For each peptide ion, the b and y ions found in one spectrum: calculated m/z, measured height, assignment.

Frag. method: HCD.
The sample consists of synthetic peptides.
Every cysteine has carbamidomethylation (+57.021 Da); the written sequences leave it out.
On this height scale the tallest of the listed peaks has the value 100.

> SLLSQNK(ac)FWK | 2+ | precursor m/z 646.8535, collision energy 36
147.113 17 y1
201.123 100 b2
314.207 10 b3
333.192 30 y2
401.239 2 b4
446.737 1 y6(2+)
480.261 30 y3
490.253 3 y7(2+)
650.366 16 y4
764.409 28 y5
892.468 15 y6
979.500 69 y7
1092.584 26 y8

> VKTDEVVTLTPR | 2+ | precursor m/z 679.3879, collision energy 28
175.119 1 y1
228.171 42 b2
272.172 10 y2
329.218 9 b3
373.219 15 y3
444.245 8 b4
486.303 7 y4
573.288 8 b5
587.351 26 y5
629.854 47 y11(2+)
672.356 14 b6
686.420 39 y6
771.425 8 b7
785.488 23 y7
872.472 2 b8
914.531 18 y8
985.556 4 b9
1029.557 25 y9
1086.604 5 b10
1130.605 100 y10

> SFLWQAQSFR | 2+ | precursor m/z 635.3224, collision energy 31
175.119 9 y1
235.108 71 b2
322.187 5 y2
348.192 22 b3
409.219 14 y3
461.730 8 y7(2+)
518.272 2 y8(2+)
534.271 10 b4
537.278 20 y4
608.315 68 y5
662.330 1 b5
733.367 1 b6
736.374 87 y6
922.453 100 y7
1035.537 37 y8

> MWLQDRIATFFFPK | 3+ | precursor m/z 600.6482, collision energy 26
244.166 7 y2
318.127 18 b2
415.703 2 b6(2+)
431.211 3 b3
472.245 3 b7(2+)
507.763 2 b8(2+)
563.824 2 y9(2+)
621.338 3 y10(2+)
685.371 25 y5
741.909 100 y12(2+)
786.419 5 y6
834.948 50 y13(2+)
857.456 2 y7
943.482 2 b7

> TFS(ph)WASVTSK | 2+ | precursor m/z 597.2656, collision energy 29
147.113 27 y1
234.145 23 y2
249.123 73 b2
335.193 44 y3
416.122 10 b3
521.293 58 y5
546.742 9 y9(2+)
592.330 100 y6
778.409 82 y7
945.408 79 y8

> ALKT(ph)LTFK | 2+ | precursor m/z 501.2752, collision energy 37
147.113 100 y1
185.128 32 b2
294.181 88 y2
313.223 9 b3
395.229 54 y3
409.215 27 y6(2+)
465.757 19 y7(2+)
494.237 2 b4
508.313 58 y4
689.327 5 y5
708.369 2 b6
817.422 14 y6
930.506 2 y7

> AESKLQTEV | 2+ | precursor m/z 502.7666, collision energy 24
118.086 31 y1
201.087 74 b2
247.129 9 y2
288.119 4 b3
329.182 2 b6(2+)
348.177 16 y3
379.706 9 b7(2+)
416.214 4 b4
444.227 31 b8(2+)
467.248 2 y8(2+)
476.235 7 y4
529.298 6 b5
589.319 3 y5
657.357 29 b6
717.414 6 y6
758.404 30 b7
804.446 100 y7
887.447 44 b8
933.489 5 y8